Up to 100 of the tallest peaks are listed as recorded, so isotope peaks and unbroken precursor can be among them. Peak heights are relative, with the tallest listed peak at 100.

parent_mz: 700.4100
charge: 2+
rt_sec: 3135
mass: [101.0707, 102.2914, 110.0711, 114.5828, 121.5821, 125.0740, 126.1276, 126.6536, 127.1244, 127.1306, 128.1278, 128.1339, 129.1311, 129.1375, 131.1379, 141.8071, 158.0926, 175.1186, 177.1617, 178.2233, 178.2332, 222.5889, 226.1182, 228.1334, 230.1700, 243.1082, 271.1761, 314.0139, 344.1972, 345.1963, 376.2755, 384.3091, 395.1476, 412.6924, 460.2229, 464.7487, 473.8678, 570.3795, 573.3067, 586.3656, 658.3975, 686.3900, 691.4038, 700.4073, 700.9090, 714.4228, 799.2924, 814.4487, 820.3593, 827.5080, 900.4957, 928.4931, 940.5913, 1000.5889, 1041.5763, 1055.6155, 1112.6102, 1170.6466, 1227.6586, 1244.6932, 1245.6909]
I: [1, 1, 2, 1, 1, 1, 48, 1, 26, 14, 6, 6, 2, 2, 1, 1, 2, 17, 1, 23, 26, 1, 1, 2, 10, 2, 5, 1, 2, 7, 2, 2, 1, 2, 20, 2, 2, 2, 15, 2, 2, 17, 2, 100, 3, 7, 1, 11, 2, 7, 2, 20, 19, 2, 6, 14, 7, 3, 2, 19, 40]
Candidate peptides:
* (tmt)-DDLIQNLALR 99%
Modified residues: a TMT 6/10/11-plex tag on the N-terminus
Formula: C58[13C]4H107N16[15N]O19
Bonds covered: 9 of 9
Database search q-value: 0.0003
Order taken from the database: none
Peak identities: 700.4073 precursor++, 126.1276 tag reporter, 127.1244 tag reporter, 460.2229 b2+, 928.4931 b6+, 940.5913 y8+, 175.1186 y1+, 686.3900 b4+, 573.3067 b3+, 127.1306 tag reporter, 1055.6155 y9+, 814.4487 b5+, 230.1700 cleaved tag, 714.4228 y6+, 345.1963 b1+, 1112.6102 b8+, 827.5080 y7+, 128.1339 tag reporter, 128.1278 tag reporter, 1041.5763 b7+, 271.1761 y2-NH3+, 700.9090 precursor++ iso1, 691.4038 precursor-H2O++, 243.1082 int(QN), 658.3975 a4+, 228.1334 int(NL), 900.4957 a6+, 586.3656 y5+, 129.1375 tag reporter, 158.0926 y1-NH3+, 129.1311 tag reporter, 131.1379 tag reporter, 101.0707 immonium Q

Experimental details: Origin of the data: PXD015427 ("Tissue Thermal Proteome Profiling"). The sample was taken from Rattus norvegicus. Proteins were proteolysed with trypsin. Fragmentation: HCD; instrument: Q Exactive.